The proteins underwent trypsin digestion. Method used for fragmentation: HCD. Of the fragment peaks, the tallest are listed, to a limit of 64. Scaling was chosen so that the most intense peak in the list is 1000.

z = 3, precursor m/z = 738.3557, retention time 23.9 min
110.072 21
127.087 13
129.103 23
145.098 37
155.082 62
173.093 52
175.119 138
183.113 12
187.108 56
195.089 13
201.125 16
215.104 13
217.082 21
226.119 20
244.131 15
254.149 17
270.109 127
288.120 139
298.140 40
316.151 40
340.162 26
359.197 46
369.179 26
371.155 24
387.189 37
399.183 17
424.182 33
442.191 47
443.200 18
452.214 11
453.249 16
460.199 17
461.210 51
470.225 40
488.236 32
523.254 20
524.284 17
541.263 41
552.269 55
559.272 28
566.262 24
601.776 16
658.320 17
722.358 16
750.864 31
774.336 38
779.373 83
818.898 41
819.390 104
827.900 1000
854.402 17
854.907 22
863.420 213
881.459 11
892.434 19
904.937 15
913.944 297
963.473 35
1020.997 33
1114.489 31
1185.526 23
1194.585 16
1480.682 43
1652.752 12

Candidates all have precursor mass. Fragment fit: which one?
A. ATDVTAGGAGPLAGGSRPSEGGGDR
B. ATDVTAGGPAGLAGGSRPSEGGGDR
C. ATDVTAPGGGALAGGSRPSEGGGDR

C
Counting the matched b and y ions gives 16 for A, 17 for B and 19 for C.

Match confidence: very strong
Peaks accounted for: a2 at 145.098 | b2-H2O at 155.082 | b2 at 173.093 | y1 at 175.119 | internal VT-H2O at 183.113 | internal DV-CO at 187.108 | internal VT at 201.125 | internal DV at 215.104 | internal TD at 217.082 | internal APG at 226.119 | b3-H2O at 270.109 | b3 at 288.120 | internal TDV-H2O at 298.140 | internal TDV at 316.151 | internal PGGGA at 340.162 | b4-H2O at 369.179 | internal PSEG at 371.155 | b4 at 387.189 | y5-H2O at 443.200 | internal PGGGAL at 453.249 | y5 at 461.210 | b5-H2O at 470.225 | b5 at 488.236 | b6-H2O at 541.263 | b6 at 559.272 | y12++ at 566.262 | y13++ at 601.776 | y14++ at 658.320 | y16++ at 722.358 | y17++ at 750.864 | y8 at 774.336 | y18++ at 779.373 | y19-H2O++ at 818.898 | y19-NH3++ at 819.390 | y19++ at 827.900 | y20-NH3++ at 854.907 | y20++ at 863.420 | y21-H2O++ at 904.937 | y21++ at 913.944 | y22++ at 963.473 | y23++ at 1020.997 | y12-NH3 at 1114.489 | y13-NH3 at 1185.526